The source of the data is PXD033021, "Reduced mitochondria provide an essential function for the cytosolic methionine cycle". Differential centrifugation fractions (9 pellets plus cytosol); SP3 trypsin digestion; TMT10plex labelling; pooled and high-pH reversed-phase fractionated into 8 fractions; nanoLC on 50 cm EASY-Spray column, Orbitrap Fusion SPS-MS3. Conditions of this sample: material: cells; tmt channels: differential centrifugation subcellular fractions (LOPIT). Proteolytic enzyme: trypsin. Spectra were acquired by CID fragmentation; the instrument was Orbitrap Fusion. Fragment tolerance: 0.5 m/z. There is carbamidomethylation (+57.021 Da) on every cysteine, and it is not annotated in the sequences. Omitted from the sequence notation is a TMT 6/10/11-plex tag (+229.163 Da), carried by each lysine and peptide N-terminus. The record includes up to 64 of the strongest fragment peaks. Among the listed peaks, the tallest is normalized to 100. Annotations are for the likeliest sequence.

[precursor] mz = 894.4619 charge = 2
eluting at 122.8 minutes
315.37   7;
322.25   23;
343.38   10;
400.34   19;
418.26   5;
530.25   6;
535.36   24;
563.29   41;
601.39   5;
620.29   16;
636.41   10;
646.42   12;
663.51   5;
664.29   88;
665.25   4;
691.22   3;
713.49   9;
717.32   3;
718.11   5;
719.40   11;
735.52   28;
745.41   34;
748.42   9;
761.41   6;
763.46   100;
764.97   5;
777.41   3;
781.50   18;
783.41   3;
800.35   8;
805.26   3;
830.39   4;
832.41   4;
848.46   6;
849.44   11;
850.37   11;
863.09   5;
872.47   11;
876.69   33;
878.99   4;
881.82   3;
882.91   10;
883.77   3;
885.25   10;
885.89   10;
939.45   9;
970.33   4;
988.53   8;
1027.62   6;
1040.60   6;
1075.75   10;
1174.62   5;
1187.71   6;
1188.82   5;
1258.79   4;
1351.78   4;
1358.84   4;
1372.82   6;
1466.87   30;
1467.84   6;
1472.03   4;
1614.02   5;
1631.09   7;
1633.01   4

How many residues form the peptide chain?
13 residues in total.

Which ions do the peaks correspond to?
  322.25 y2 +FR
  713.49 y5 +IYD
  939.45 y7 +PE
  1040.60 y8 +T
  1187.71 y9 +F
  1372.82 y11 +NA
  530.25 b3 +SVN
  601.39 b4 +A
  748.42 b5 +F
  849.44 b6 +T
  1075.75 b8 +PE
  1351.78 b10 +IY
  1466.87 b11 +D
  832.41 b6-NH3
  885.25 p-H2O(2+)
  1188.82 y9+i
  1467.84 b11+i

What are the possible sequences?
SVNAFTPEIYDFR
Probability: 99%
Other contenders: none in contention

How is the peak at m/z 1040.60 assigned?
Peak m/z 1040.60 -> y8: the last 8 residues (TPEIYDFR), charge 1+.